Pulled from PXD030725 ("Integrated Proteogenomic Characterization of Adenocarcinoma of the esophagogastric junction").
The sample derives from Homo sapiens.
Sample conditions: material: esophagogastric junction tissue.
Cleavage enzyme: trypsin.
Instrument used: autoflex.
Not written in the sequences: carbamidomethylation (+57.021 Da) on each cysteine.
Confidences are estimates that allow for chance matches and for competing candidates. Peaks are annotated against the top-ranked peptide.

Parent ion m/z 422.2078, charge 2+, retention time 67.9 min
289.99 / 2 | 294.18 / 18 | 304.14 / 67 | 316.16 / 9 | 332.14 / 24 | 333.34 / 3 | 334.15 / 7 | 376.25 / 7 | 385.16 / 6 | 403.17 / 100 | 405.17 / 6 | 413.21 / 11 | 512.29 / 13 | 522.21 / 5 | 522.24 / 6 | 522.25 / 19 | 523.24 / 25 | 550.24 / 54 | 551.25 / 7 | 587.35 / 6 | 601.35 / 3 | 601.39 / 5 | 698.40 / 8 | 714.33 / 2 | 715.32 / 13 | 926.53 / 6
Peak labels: 294.18: y2; 413.21: p-18^2; 522.24: a5; 550.24: b5
Best candidate: AM[Oxidation]LAM[Oxidation]FK
P(correct): 60%
Precursor neutral mass: 842.401 Da